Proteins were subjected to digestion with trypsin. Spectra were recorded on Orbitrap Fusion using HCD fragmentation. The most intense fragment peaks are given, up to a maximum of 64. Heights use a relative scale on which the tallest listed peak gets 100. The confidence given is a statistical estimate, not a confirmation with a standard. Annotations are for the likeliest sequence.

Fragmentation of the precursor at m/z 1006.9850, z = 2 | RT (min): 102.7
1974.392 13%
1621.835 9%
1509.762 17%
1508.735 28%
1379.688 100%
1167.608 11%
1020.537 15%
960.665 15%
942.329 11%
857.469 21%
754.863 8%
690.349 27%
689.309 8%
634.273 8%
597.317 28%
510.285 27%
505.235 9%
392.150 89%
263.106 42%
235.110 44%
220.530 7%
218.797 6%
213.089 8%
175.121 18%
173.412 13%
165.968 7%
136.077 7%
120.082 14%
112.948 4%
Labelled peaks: 175.121: y1 +R; 510.285: y4 +PTH; 597.317: y5 +S; 857.469: y7 +FL; 1020.537: y8 +Y; 1167.608: y9 +F; 1379.688: y11 +PD; 690.349: y11^2+; 1508.735: y12 +E; 263.106: b2 +DF; 392.150: b3 +E; 505.235: b4 +I; 634.273: b5 +E; 235.110: a2; 213.089: internal PD; 120.082: F immonium; 136.077: Y immonium
Putative peptide: DFEIEPDFYFLSPTHR
Certainty: 0.99
Alternative assignments: none found
Chemical formula: C95H129N21O28; Monoisotopic mass: 2011.9316 Da; Mass error: +11.8 ppm; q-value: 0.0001; Observed mass: 2011.955 Da